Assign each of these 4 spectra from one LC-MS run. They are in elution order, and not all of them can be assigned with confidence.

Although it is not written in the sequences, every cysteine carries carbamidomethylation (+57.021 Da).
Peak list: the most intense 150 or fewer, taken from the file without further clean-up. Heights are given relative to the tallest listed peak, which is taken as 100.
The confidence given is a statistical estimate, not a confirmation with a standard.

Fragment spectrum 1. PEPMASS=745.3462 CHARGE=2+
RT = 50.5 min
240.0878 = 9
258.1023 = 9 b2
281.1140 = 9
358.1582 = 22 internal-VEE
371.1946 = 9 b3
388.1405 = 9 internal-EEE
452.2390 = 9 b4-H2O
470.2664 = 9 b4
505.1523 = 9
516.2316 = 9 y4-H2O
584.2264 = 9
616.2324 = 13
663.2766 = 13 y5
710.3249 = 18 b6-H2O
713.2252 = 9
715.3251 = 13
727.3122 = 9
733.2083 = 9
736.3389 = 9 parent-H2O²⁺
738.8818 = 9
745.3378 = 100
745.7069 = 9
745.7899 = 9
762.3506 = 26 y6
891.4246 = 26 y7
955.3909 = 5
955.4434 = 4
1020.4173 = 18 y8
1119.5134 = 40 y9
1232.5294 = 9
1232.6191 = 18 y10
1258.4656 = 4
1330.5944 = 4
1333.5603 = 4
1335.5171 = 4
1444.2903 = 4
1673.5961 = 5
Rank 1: EQIVEEVEEEEK [confident]
Mods: none

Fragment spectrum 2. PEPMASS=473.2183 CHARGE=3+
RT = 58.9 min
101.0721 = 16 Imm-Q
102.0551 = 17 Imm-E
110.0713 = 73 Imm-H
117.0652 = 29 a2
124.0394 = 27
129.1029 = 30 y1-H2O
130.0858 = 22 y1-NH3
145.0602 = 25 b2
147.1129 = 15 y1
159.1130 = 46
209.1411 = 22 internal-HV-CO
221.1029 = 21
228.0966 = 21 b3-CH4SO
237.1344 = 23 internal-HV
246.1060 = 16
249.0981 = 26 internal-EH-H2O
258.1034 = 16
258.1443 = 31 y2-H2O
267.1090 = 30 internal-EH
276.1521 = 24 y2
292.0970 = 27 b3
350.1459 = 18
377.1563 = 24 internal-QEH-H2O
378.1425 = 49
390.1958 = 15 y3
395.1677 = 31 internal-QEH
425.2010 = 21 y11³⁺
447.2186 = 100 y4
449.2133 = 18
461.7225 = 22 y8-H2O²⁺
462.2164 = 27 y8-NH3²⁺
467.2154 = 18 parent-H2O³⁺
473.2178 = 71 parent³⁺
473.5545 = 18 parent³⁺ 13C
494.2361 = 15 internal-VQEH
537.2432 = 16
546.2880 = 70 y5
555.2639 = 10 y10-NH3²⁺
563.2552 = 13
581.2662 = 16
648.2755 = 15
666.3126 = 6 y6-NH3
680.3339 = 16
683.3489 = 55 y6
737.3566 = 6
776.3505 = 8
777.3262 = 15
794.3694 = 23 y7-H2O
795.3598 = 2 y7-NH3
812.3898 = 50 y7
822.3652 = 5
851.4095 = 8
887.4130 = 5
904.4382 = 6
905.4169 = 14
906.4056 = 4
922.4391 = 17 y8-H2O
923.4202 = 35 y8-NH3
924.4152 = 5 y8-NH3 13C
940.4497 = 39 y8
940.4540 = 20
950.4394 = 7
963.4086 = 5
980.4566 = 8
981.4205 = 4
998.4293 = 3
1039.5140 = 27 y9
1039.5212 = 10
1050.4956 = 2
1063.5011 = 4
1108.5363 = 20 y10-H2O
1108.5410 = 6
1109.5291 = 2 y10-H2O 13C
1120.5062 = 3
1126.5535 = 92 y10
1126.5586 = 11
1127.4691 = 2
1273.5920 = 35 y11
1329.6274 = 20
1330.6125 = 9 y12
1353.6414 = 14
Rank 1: SGM[Oxidation]SVQEHVGNEK [confident]
Mods: oxidation on M3

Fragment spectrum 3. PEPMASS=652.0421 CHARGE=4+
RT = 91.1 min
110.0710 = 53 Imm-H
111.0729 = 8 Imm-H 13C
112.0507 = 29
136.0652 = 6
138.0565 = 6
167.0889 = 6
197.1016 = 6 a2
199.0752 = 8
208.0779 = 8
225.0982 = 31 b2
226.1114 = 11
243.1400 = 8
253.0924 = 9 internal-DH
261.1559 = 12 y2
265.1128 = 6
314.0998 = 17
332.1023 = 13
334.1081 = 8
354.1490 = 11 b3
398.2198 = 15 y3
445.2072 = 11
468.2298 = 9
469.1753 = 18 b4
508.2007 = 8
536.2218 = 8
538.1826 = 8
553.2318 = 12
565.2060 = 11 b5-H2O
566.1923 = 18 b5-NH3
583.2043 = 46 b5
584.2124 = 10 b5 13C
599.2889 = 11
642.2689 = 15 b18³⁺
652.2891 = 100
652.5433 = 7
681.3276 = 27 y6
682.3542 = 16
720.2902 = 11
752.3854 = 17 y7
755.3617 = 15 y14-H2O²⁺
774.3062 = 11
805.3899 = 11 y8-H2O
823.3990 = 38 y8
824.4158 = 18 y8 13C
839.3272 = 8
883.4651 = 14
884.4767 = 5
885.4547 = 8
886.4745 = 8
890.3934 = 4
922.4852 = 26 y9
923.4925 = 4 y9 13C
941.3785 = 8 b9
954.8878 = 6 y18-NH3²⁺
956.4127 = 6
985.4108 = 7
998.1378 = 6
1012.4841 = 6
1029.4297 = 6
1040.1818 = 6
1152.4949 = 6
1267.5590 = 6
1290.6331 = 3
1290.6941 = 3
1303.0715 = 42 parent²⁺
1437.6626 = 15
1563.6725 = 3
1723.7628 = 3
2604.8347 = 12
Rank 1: SHEDNPFGGHTDDHHVAAPADHNK [fairly confident]
Mods: none

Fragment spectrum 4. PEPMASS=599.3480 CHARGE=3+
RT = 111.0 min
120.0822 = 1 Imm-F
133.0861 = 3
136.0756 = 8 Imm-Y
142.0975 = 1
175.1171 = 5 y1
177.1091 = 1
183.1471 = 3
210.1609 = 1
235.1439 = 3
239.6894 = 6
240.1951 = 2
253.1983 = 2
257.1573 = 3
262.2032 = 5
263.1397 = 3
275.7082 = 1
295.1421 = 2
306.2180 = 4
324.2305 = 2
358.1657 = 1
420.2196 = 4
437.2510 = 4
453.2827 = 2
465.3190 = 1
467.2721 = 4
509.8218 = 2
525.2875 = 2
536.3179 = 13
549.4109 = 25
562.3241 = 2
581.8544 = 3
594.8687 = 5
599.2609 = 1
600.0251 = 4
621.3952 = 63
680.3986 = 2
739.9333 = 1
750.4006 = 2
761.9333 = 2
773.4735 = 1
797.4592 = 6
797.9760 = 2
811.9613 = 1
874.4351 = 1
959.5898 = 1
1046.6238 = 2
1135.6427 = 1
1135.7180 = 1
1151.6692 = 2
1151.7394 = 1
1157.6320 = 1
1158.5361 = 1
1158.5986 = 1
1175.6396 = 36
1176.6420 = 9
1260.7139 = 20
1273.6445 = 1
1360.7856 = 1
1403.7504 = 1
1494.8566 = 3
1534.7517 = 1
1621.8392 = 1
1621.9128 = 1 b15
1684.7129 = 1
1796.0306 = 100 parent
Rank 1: SSFITVLVTPYVKVSR [tentative]; or LIMARALGPQALERTR [doubtful]

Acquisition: Derived from Arabidopsis thaliana. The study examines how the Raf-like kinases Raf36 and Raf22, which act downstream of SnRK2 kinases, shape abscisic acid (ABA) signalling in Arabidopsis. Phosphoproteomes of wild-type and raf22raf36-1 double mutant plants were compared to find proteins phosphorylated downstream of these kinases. Digested with trypsin. Measurements were performed with TripleTOF 5600 as the instrument.